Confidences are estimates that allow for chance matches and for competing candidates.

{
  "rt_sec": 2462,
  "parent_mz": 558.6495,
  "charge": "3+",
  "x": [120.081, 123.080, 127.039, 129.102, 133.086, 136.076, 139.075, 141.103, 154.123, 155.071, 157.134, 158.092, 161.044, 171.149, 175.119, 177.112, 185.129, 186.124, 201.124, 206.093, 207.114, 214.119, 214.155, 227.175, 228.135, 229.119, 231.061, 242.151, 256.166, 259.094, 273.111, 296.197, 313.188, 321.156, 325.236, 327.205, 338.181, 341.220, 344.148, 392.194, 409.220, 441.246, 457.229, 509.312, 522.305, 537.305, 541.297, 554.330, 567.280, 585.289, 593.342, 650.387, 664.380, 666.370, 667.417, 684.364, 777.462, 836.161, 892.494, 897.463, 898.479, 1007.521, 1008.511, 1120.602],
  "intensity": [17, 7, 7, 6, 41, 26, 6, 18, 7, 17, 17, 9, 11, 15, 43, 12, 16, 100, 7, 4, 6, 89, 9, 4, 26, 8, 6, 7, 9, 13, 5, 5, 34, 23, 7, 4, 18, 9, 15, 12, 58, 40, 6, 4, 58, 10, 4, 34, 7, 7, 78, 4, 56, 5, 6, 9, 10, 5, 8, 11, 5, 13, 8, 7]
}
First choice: [+57.0215]-GVVQILDDLAALAYR, 0.70
Fragment assignments:
- a2, 186.124
- b2, 214.119
- y5, 593.342
- y3, 409.220
- y4, 522.305
- y6, 664.380
- y1, 175.119
- b4, 441.246
- b3, 313.188
- b5, 554.330
- internal-VQ, 228.135
- Imm-Y, 136.076
- y2-NH3, 321.156
- y2, 338.181
- internal-LA-CO, 157.134
- internal-LA, 185.129
- internal-LDD, 344.148
- y9, 1007.521
- y3-NH3, 392.194
- b8, 897.463
- b5-NH3, 537.305
- y7, 777.462
- internal-VQI, 341.220
- internal-LAA, 256.166
- y1-NH3, 158.092
- internal-QI-CO, 214.155
- y8, 892.494
- internal-LD, 229.119
- internal-QI, 242.151
- y10, 1120.602
- internal-LD-CO, 201.124
- b6, 667.417
- internal-ILDD, 457.229
- internal-DD, 231.061
- internal-IL, 227.175
- b6-NH3, 650.387
- internal-VVQ, 327.205

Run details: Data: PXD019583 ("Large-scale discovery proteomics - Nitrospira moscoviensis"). The sample comes from Nitrospira moscoviensis. Sample conditions: strain: M-1; genome: NZ_CP011801.1; material: cells; medium: NOB mineral salts medium with nitrite; setting: membrane bioreactor, steady state; extract: membrane protein fraction (DDM solubilised). The digest was prepared with trypsin. Acquisition instrument: Q Exactive.